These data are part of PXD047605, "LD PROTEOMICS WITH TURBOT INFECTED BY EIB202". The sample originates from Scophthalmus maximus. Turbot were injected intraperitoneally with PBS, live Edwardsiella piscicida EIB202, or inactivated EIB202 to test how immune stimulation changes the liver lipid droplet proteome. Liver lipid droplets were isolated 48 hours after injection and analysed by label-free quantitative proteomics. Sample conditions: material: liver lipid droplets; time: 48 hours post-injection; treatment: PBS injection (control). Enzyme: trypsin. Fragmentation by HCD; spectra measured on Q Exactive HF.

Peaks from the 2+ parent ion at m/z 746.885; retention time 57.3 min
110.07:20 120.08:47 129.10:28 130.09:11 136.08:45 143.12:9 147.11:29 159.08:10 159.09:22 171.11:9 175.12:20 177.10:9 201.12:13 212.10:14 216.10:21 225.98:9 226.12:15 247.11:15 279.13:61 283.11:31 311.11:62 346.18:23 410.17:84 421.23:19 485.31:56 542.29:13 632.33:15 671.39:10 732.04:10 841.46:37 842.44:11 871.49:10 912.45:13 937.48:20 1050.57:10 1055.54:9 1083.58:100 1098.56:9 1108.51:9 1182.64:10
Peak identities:
ion	m/z
y1	147.11
y4	485.31
y5	671.39
y7	871.49
y9	1083.58
y9++	542.29
y10	1182.64
b2	311.11
b3	410.17
y1-H2O	129.10
y1-NH3	130.09
b2-CH4SO	247.11
b3-CH4SO	346.18
a2	283.11
int SL	201.12
int PQ	226.12
imm. Y	136.08
imm. W	159.09
Candidate: M(ox)YVPDSLWPQIK
Conf.: 0.90
Mods: oxidation on M1
Intensity explained: 59%
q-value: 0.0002
Neutral mass: 1491.755 Da
Order not fixed by the main ion series: M1-Y2, P4-D5, S6-L7, P9-I11